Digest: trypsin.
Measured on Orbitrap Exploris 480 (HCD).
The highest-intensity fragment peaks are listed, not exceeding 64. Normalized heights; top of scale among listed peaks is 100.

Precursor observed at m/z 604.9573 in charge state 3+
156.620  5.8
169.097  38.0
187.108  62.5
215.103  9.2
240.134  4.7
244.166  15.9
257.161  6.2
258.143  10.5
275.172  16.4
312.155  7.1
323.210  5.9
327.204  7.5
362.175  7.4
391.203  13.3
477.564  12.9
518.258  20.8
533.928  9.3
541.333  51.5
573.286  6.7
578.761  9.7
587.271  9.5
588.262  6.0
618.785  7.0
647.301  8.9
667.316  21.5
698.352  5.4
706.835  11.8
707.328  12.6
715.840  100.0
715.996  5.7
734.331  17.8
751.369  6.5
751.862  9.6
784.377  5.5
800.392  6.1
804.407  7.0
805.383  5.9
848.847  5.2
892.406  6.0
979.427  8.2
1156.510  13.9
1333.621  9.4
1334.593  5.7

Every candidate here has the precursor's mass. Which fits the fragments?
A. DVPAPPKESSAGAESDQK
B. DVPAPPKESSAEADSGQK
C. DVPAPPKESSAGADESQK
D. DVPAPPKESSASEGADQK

D - DVPAPPKESSASEGADQK.

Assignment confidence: 0.99
What each peak is: PA internal 169.097 | a2 187.108 | b2 215.103 | y2-H2O 257.161 | y2-NH3 258.143 | y2 275.172 | b3 312.155 | PPK internal 323.210 | y5 518.258 | y12++ 618.785 | y6 647.301 | y13++ 667.316 | y14-H2O++ 706.835 | y14-NH3++ 707.328 | y14++ 715.840 | y7 734.331 | y15++ 751.369 | y8 805.383 | y9 892.406 | y10 979.427 | y13 1333.621